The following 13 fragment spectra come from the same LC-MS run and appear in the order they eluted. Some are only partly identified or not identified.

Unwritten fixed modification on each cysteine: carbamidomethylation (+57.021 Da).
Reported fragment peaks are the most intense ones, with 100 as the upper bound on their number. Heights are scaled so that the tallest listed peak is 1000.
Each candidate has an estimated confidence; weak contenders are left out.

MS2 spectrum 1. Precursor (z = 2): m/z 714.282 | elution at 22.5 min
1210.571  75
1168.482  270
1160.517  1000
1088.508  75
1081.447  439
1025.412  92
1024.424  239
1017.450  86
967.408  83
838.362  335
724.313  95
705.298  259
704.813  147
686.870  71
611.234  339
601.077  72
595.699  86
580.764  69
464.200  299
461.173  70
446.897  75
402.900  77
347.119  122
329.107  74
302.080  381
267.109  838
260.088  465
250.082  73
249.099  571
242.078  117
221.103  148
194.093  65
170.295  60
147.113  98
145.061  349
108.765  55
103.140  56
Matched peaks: 145.061 is b2, 147.113 is y1, 242.078 is b3-H2O, 260.088 is b3, 329.107 is b4-H2O, 347.119 is b4, 464.200 is y4, 611.234 is y5, 724.313 is y6, 838.362 is y7, 967.408 is y8, 1017.450 is y10-CH4SO, 1024.424 is y9, 1081.447 is y10, 1168.482 is y11
Likeliest peptide: SGDSGGENLM(ox)DSDK (0.99)
Calculated monoisotopic mass: 1426.5518 Da
Bond coverage: 10 of 13

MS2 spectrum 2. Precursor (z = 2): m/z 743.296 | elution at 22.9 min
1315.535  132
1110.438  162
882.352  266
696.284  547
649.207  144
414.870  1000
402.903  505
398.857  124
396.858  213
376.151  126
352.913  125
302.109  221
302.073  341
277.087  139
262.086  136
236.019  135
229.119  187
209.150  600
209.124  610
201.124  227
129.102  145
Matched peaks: 129.102 is y1-H2O, 201.124 is a2, 229.119 is b2, 376.151 is b3, 696.284 is y6, 882.352 is y8, 1110.438 is y10
Likeliest peptide: VEM(ox)NNGEGEDM(ox)TK (0.90)
Calculated monoisotopic mass: 1484.5759 Da
Bond coverage: 4 of 12

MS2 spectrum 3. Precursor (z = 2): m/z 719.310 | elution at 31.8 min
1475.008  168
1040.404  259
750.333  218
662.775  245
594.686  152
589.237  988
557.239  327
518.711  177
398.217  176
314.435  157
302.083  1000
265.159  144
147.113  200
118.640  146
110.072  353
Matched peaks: 110.072 is imm(H), 147.113 is y1, 398.217 is b3, 557.239 is y9-CH4SO²⁺, 589.237 is y9²⁺, 662.775 is y10²⁺, 1040.404 is y8
Likeliest peptide: IFHDCVNEM(ox)EK (0.90)
Calculated monoisotopic mass: 1436.6064 Da
Bond coverage: 4 of 10

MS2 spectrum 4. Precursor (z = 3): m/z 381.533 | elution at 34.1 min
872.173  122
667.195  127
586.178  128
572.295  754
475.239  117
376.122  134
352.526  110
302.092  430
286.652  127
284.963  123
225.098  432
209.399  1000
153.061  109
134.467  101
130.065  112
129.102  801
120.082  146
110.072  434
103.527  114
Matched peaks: 110.072 is imm(H), 120.082 is imm(F), 225.098 is b2, 286.652 is y4²⁺, 352.526 is y8³⁺, 475.239 is y3, 572.295 is y4
Likeliest peptide: SHFAKPNWR (0.90)
Calculated monoisotopic mass: 1141.5781 Da
Bond coverage: 4 of 8

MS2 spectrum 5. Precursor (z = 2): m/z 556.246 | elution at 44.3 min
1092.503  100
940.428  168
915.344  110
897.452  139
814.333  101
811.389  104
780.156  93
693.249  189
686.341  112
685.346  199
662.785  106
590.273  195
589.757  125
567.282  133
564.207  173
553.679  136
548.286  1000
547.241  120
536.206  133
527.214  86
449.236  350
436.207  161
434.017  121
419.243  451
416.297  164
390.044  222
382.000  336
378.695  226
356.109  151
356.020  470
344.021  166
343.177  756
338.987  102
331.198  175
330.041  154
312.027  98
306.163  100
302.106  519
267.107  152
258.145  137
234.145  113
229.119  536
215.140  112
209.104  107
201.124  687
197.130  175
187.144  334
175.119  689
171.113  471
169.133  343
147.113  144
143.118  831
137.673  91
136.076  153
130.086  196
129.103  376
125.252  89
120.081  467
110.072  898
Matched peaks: 110.072 is imm(H), 175.119 is y1, 306.163 is y2, 343.177 is y5²⁺, 356.109 is b3, 378.695 is y6²⁺, 419.243 is y3, 436.207 is y7²⁺, 547.241 is p-H2O²⁺, 548.286 is y4, 564.207 is b5, 685.346 is y5, 693.249 is b6
Likeliest peptide: (pyro)-QEDAHELMR (0.99)
Calculated monoisotopic mass: 1110.4764 Da
Bond coverage: 7 of 8

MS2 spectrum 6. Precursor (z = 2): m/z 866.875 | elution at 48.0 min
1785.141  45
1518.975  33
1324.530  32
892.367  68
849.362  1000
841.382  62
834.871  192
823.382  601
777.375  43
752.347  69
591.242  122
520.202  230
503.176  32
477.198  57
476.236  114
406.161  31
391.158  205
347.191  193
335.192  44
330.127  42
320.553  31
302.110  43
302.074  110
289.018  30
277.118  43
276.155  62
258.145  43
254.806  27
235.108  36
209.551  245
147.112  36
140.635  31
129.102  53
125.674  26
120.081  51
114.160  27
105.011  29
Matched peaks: 120.081 is imm(F), 129.102 is y1-H2O, 147.112 is y1, 235.108 is a2, 335.192 is y3, 391.158 is b3, 477.198 is y8-NH3²⁺, 503.176 is b4-NH3, 520.202 is b4, 777.375 is y7-CH4SO, 834.871 is p-CH4SO²⁺, 841.382 is y7, 892.367 is b7
Likeliest peptide: DFQEDKEPM(ox)FDSTK (0.90)
Calculated monoisotopic mass: 1731.7298 Da
Bond coverage: 5 of 13

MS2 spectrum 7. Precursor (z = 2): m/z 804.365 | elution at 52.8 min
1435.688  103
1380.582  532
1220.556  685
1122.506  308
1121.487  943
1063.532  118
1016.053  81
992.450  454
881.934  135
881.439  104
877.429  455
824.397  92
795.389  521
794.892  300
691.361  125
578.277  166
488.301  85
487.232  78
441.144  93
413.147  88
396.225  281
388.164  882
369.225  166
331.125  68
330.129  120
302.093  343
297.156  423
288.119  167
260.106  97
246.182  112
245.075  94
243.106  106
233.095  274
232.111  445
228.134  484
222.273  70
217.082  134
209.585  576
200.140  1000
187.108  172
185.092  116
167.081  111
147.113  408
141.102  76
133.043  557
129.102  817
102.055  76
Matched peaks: 102.055 is imm(E), 129.102 is y1-H2O, 133.043 is imm(C(cam)), 147.113 is y1, 200.140 is a2, 217.082 is internal-ES, 228.134 is b2, 232.111 is internal-CV-CO, 245.075 is internal-ED, 260.106 is internal-CV, 331.125 is internal-NES, 388.164 is b3, 487.232 is b4, 578.277 is y5, 691.361 is y6, 877.429 is y8, 992.450 is y9, 1121.487 is y10, 1220.556 is y11, 1380.582 is y12
Likeliest peptide: NLCVEDGEINESTK (0.99)
Calculated monoisotopic mass: 1606.7145 Da
Bond coverage: 8 of 13

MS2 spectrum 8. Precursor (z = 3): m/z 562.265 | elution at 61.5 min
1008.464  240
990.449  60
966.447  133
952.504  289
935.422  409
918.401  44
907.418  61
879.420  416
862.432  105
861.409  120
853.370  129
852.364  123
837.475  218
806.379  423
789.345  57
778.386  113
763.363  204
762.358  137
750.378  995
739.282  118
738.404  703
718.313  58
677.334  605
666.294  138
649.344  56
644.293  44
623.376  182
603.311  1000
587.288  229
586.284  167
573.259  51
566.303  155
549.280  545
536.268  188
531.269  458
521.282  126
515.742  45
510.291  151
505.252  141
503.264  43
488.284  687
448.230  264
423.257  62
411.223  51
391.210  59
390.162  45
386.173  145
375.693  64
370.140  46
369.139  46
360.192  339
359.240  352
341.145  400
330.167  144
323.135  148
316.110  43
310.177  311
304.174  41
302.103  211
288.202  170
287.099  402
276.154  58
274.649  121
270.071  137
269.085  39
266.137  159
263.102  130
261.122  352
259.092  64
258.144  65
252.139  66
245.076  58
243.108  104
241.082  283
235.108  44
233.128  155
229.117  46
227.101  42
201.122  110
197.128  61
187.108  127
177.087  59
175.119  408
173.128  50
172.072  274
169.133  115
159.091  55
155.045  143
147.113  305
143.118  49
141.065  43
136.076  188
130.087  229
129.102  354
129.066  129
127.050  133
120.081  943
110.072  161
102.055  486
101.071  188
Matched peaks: 101.071 is imm(Q), 102.055 is imm(E), 120.081 is imm(F), 175.119 is y1, 235.108 is internal-FS, 241.082 is internal-EE-H2O, 245.076 is internal-DE, 259.092 is internal-EE, 263.102 is internal-FD, 266.137 is b5-H2O²⁺, 288.202 is y2, 304.174 is b2, 330.167 is b6-H2O²⁺, 359.240 is y3, 375.693 is y6²⁺, 391.210 is b3, 448.230 is b4, 488.284 is y4, 521.282 is a5, 531.269 is b5-H2O, 549.280 is b5, 586.284 is y5-NH3, 603.311 is y5, 649.344 is a6, 677.334 is b6, 750.378 is y6, 778.386 is a7, 806.379 is b7, 861.409 is y7-H2O, 879.420 is y7, 918.401 is b8-NH3, 935.422 is b8, 990.449 is y8-H2O, 1008.464 is y8
Likeliest peptide: RFSGTQEEFDEALR (0.90)
Calculated monoisotopic mass: 1683.7853 Da
Bond coverage: 12 of 13

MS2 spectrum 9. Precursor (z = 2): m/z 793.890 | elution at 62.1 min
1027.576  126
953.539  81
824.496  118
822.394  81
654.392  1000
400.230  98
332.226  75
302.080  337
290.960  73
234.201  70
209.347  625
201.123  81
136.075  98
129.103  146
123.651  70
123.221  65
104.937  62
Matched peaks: 654.392 is y6, 824.496 is y8, 953.539 is y9
Likeliest peptide: LEM(ox)DEEGIPPTALR (0.60)

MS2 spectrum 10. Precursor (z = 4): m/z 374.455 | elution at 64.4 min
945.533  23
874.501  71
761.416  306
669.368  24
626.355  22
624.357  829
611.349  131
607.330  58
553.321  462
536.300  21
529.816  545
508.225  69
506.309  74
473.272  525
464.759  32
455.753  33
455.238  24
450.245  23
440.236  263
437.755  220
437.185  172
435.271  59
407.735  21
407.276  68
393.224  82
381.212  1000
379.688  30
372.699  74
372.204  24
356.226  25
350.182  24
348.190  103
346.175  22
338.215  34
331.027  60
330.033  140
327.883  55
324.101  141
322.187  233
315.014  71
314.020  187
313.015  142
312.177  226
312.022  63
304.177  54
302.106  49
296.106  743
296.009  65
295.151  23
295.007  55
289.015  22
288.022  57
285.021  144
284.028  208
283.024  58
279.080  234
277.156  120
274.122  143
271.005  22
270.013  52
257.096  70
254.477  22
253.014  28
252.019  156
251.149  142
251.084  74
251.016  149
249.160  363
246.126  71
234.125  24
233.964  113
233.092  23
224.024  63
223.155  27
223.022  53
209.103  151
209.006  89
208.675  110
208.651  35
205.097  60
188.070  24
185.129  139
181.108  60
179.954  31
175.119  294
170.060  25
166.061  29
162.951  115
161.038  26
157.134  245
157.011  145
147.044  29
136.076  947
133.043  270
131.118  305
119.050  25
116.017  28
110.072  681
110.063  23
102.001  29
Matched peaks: 110.072 is imm(H), 133.043 is imm(C(cam)), 136.076 is imm(Y), 157.134 is internal-LA-CO, 175.119 is y1, 181.108 is internal-HA-CO, 185.129 is internal-LA, 209.103 is internal-HA, 223.155 is internal-LH-CO, 246.126 is a2, 249.160 is internal-YL-CO, 251.149 is internal-LH, 254.477 is y6³⁺, 274.122 is b2, 277.156 is internal-YL, 295.151 is y2-NH3, 296.106 is internal-CY-CO, 312.177 is y2, 322.187 is internal-ALH, 324.101 is internal-CY, 348.190 is internal-YLA, 372.699 is y6-NH3²⁺, 381.212 is y6²⁺, 393.224 is internal-ALHA, 435.271 is internal-LALH, 437.185 is b3, 437.755 is y7²⁺, 440.236 is y3, 450.245 is internal-HALQ, 464.759 is y8-NH3²⁺, 473.272 is y8²⁺, 508.225 is internal-CYLA, 529.816 is y9²⁺, 536.300 is y4-NH3, 553.321 is y4, 607.330 is y5-NH3, 611.349 is y10²⁺, 624.357 is y5, 761.416 is y6, 874.501 is y7, 945.533 is y8
Likeliest peptide: LCYLALHALQHR (0.99)
Calculated monoisotopic mass: 1493.7925 Da
Bond coverage: 10 of 11

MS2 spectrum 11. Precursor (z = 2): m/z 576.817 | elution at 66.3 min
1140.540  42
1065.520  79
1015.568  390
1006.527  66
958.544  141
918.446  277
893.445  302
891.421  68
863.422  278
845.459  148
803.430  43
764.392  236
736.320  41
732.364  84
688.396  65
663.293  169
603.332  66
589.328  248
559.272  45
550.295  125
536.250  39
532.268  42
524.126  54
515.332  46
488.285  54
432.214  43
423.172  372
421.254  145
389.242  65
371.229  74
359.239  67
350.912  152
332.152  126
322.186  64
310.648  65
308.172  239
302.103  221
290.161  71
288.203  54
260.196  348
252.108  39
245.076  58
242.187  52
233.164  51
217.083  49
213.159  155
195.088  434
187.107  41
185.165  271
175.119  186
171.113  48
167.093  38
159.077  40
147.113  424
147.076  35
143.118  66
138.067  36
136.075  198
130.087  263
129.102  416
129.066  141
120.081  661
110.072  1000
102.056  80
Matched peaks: 102.056 is imm(E), 110.072 is imm(H), 129.102 is y1-H2O, 130.087 is y1-NH3, 143.118 is internal-GL-CO, 147.113 is y1, 167.093 is a2, 171.113 is internal-GL, 195.088 is b2, 217.083 is internal-DE-CO, 242.187 is y2-H2O, 245.076 is internal-DE, 260.196 is y2, 290.161 is b3-H2O, 308.172 is b3, 371.229 is y3-H2O, 389.242 is y3, 421.254 is b4, 550.295 is b5, 603.332 is y5, 732.364 is y6, 764.392 is b7, 845.459 is y7, 893.445 is b8, 958.544 is y8, 1006.527 is b9, 1015.568 is y9
Likeliest peptide: HGLLEVDELK (0.99)
Calculated monoisotopic mass: 1151.6186 Da
Bond coverage: 8 of 9

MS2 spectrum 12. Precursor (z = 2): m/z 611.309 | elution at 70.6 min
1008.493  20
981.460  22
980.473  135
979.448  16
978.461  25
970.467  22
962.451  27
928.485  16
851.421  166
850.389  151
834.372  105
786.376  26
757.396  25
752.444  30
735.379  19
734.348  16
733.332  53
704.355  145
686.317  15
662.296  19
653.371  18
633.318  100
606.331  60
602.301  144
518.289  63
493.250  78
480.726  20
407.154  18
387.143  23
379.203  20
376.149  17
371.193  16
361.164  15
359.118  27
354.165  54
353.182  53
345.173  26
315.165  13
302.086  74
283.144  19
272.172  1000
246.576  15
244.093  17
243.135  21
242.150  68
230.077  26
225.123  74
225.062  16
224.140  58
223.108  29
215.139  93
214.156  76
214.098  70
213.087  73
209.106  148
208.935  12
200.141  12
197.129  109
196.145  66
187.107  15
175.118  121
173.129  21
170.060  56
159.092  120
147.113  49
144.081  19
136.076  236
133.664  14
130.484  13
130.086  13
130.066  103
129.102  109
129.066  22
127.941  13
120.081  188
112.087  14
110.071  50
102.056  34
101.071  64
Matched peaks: 101.071 is a1, 102.056 is imm(E), 112.087 is imm(R-NH3), 120.081 is imm(F), 175.118 is y1, 214.156 is a2, 224.140 is b2-H2O, 225.123 is b2-NH3, 242.150 is b2, 353.182 is b3-H2O, 354.165 is b3-NH3, 371.193 is b3, 518.289 is y4, 602.301 is p-H2O²⁺, 633.318 is y5, 686.317 is b6-H2O, 704.355 is y6, 851.421 is y7, 962.451 is y8-H2O, 980.473 is y8
Likeliest peptide: QLEFADEITR (0.99)
Calculated monoisotopic mass: 1220.6037 Da
Bond coverage: 6 of 9

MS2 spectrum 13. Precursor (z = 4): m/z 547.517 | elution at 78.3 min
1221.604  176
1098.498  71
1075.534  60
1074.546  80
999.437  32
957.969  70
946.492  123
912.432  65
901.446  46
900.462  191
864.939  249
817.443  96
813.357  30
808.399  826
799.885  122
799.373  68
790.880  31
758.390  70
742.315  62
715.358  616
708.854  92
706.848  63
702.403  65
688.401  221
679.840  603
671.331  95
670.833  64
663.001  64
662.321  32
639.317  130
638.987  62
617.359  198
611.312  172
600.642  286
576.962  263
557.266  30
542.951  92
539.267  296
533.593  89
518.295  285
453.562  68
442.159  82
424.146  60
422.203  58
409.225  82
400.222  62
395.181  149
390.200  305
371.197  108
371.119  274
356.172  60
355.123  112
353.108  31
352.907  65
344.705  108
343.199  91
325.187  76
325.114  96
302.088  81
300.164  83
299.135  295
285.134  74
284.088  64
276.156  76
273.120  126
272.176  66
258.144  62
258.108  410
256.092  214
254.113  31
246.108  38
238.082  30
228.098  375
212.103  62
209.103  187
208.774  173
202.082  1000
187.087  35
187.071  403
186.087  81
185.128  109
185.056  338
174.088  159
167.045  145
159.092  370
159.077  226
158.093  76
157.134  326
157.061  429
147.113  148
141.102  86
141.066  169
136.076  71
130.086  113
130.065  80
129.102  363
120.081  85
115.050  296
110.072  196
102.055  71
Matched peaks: 102.055 is imm(E), 110.072 is imm(H), 120.081 is imm(F), 129.102 is y1-H2O, 130.086 is y1-NH3, 147.113 is y1, 157.134 is internal-AL-CO, 158.093 is internal-NA-CO, 159.077 is internal-AD-CO, 159.092 is imm(W), 174.088 is a2, 185.056 is b2-NH3, 185.128 is internal-AL, 186.087 is internal-NA, 187.071 is internal-AD, 187.087 is y3-NH3²⁺, 202.082 is b2, 209.103 is internal-AH, 256.092 is b3-NH3, 258.108 is internal-QE, 258.144 is y2-H2O, 273.120 is b3, 276.156 is y2, 285.134 is internal-HF, 344.705 is y6²⁺, 356.172 is internal-AHF, 371.119 is b4-NH3, 390.200 is y3, 395.181 is internal-WAH, 400.222 is y7-H2O²⁺, 409.225 is y7²⁺, 442.159 is b5-NH3, 453.562 is y11³⁺, 518.295 is y4, 539.267 is y13³⁺, 557.266 is b10²⁺, 576.962 is y14³⁺, 600.642 is y15³⁺, 611.312 is y10²⁺, 617.359 is y5, 638.987 is y16³⁺, 639.317 is y16³⁺+i, 670.833 is y11-H2O²⁺, 671.331 is y11-NH3²⁺, 679.840 is y11²⁺, 688.401 is y6, 706.848 is y12-NH3²⁺, 715.358 is y12²⁺, 799.885 is y13-NH3²⁺, 808.399 is y13²⁺, 817.443 is y7, 864.939 is y14²⁺, 900.462 is y15²⁺, 946.492 is y8, 957.969 is y16²⁺, 1074.546 is y9, 1221.604 is y10
Likeliest peptide: SNADALWAHFQEEAVKNEK (0.99)
Calculated monoisotopic mass: 2186.0392 Da
Bond coverage: 17 of 18

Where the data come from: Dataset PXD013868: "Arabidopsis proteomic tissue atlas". Source species: Arabidopsis thaliana. Sample conditions: strain: Columbia-0; genotype: wild type. Peptides were produced with trypsin as the protease. Peptides were fragmented with HCD and the spectra were recorded on Q Exactive HF.